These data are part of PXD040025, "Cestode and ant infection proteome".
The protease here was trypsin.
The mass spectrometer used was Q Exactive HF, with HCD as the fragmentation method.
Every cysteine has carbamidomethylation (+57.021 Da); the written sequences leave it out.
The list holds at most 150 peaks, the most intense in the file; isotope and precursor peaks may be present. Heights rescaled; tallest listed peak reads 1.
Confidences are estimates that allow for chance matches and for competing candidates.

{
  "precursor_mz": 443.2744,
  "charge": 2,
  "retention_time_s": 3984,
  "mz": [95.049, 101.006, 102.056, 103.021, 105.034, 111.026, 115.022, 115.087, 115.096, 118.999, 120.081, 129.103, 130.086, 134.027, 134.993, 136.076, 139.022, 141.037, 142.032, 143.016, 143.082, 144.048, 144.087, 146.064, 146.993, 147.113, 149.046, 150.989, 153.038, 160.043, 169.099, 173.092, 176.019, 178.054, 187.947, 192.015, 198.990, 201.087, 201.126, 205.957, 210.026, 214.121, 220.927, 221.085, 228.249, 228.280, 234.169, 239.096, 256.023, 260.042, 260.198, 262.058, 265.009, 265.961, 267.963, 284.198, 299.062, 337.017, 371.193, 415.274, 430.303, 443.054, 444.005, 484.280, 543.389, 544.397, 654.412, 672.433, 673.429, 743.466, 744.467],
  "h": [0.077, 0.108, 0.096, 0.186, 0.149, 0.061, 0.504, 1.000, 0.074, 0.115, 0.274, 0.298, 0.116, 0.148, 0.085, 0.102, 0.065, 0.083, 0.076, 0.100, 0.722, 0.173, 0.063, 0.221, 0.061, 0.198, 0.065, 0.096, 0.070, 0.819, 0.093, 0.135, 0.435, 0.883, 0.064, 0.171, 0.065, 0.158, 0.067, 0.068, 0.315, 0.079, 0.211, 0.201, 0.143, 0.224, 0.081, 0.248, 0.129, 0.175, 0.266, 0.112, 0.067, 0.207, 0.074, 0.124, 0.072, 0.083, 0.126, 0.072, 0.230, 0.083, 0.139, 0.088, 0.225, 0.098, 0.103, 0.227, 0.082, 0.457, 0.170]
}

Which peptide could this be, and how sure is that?
AAAELGLLK
ID confidence: 0.99
Other possibilities: none found

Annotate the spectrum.
E immonium = 102.056, a2 = 115.087, y1-18 = 129.103, y1-17 = 130.086, b2 = 143.082, y1 = 147.113, b3 = 214.121, y2 = 260.198, int LGL = 284.198, int AELG = 371.193, y4 = 430.303, y5 = 543.389, y5 M+1 = 544.397, y6 = 672.433, y7 = 743.466, y7 M+1 = 744.467

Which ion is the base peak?
Peak m/z 115.087 -> a2: the first 2 residues (AA), charge 1+, minus CO.

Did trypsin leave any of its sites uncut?
Zero.

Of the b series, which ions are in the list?
b2 and b3.

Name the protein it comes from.
FGGY carbohydrate kinase domain-containing protein (LOC112452659, A0A6J1PH94, Temnothorax curvispinosus), residues 261 to 269 (not unique: other genes encoding it, 2).